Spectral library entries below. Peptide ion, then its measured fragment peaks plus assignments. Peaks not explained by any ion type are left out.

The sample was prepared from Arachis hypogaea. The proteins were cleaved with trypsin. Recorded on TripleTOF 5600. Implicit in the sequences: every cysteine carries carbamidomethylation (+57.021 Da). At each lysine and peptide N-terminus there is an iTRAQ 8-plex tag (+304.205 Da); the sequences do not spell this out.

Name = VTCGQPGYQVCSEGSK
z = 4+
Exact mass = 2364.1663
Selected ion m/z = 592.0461
mass	intensity	ion
133.042	28.4	immonium C(cam)
136.074	47.9	immonium Y
340.164	7.8	internal GQPG
404.277	100.0	b1
446.208	41.2	internal QPGY
451.320	73.6	y1
505.332	38.2	b2
538.343	20.5	y2
595.378	47.7	y3
647.348	11.5	b3-18
665.362	22.5	b3
706.393	17.4	y4-18
724.405	28.0	y4
811.435	20.6	y5
850.435	25.0	b5
971.490	16.4	y6
1167.595	11.8	b8
1497.715	12.0	y11-18
Estimated probability: 99%

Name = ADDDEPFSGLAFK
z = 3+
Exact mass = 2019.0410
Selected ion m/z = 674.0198
mass	intensity	ion
171.114	4.5	internal GL
217.133	7.7	internal PF-28
227.102	6.8	internal EP
245.128	4.6	internal PF
305.210	10.8	cleaved tag
314.147	13.5	internal PFS-18
332.160	5.6	internal PFS
376.249	14.5	b1
451.320	55.5	y1
491.272	15.1	b2
502.267	3.8	internal PFSGL
598.386	36.8	y2
606.304	13.1	b3
669.435	20.0	y3
721.337	31.9	b4
782.505	7.7	y4
822.373	9.9	a5
832.351	7.1	b5-18
839.528	9.6	y5
850.372	100.0	b5
926.552	6.2	y6
1094.507	7.5	b7
1163.521	4.8	b8-18
1181.536	3.7	b8
1220.537	3.5	b9-18
1238.539	10.4	b9
Estimated probability: 99%

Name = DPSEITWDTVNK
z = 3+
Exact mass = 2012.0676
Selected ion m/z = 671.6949
mass	intensity	ion
159.091	50.8	immonium W
403.157	6.2	internal TWD
420.238	100.0	b1
451.315	34.3	y1
547.348	7.3	y2-18
565.356	29.7	y2
586.315	4.4	b3-18
604.324	6.1	b3
664.423	4.9	y3
705.371	6.6	a4
705.391	5.1	y9^2+
715.349	4.0	b4-18
733.368	52.9	b4
765.475	8.6	y4
846.465	10.3	b5
880.497	8.3	y5
929.486	12.1	b6-18
947.502	5.7	b6
1066.576	4.1	y6
1248.616	3.7	b8
1331.659	4.4	b9-18
Estimated probability: 99%

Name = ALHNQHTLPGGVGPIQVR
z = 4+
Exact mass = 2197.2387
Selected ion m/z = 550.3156
mass	intensity	ion
110.069	93.7	immonium H
158.092	17.5	y1-17
212.102	49.7	internal PGG
305.212	40.9	cleaved tag
306.694	14.0	y5^2+
368.193	11.2	internal PGGVG
370.718	17.4	b4^2+
376.244	80.7	b1
402.240	30.7	y3
461.339	14.0	a2
489.339	23.5	b2
595.359	10.7	y5-17
598.402	11.0	a3
612.391	24.6	y5
626.387	20.4	b3
652.370	11.5	y6-17
669.408	100.0	y6
678.369	15.4	b10-18^2+
740.434	32.4	b4
825.502	18.5	y8
868.491	40.8	b5
882.513	13.2	y9
977.551	33.6	a6
988.545	13.9	b6-17
1005.558	10.4	b6
1088.574	46.6	b7-18
1106.597	18.9	b7
1219.703	24.4	b8
Estimated probability: 99%